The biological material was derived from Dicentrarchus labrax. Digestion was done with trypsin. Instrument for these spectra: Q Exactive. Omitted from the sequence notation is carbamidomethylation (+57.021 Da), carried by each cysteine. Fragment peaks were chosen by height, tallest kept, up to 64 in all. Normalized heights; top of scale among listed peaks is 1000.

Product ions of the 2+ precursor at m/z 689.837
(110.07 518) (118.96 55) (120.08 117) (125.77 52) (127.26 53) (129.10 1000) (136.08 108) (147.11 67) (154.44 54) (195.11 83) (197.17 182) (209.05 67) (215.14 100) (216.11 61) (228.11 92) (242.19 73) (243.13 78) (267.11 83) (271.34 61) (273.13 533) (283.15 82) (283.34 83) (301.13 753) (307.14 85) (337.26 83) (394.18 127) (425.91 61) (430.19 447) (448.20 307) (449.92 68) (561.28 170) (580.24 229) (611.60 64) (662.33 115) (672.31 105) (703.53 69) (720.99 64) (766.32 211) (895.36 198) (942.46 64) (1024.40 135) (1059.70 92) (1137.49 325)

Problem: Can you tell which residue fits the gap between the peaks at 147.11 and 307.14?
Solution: The distance between the peaks is 160.03, which fits the residue mass of cysteine (C) with carbamidomethylation, 160.03.

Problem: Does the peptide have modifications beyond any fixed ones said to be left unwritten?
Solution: No modifications to list.

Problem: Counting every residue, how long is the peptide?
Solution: Its length is 11 residues.

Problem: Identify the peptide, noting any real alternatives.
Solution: {"KILEEWGESCK": "99%"}

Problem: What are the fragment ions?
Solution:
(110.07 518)[n/a] (118.96 55)[n/a] (120.08 117)[n/a] (125.77 52)[n/a] (127.26 53)[n/a] (129.10 1000)[y1-H2O] (136.08 108)[n/a] (147.11 67)[y1] (154.44 54)[n/a] (195.11 83)[n/a] (197.17 182)[n/a] (209.05 67)[n/a] (215.14 100)[n/a] (216.11 61)[n/a] (228.11 92)[n/a] (242.19 73)[b2] (243.13 78)[n/a] (267.11 83)[n/a] (271.34 61)[n/a] (273.13 533)[n/a] (283.15 82)[n/a] (283.34 83)[n/a] (301.13 753)[n/a] (307.14 85)[y2] (337.26 83)[b3-H2O] (394.18 127)[y3] (425.91 61)[n/a] (430.19 447)[n/a] (448.20 307)[n/a] (449.92 68)[n/a] (561.28 170)[n/a] (580.24 229)[y5] (611.60 64)[n/a] (662.33 115)[n/a] (672.31 105)[n/a] (703.53 69)[n/a] (720.99 64)[n/a] (766.32 211)[y6] (895.36 198)[y7] (942.46 64)[n/a] (1024.40 135)[y8] (1059.70 92)[n/a] (1137.49 325)[y9]

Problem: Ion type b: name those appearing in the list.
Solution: b2.

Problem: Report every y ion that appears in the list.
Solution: y1, y2, y3, y5, y6, y7, y8 and y9.

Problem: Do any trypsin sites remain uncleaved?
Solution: 1, namely after K1.

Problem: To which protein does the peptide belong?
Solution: Mesencephalic astrocyte-derived neurotrophic factor (manf, A0A8C4GTK4), residues 140 to 150.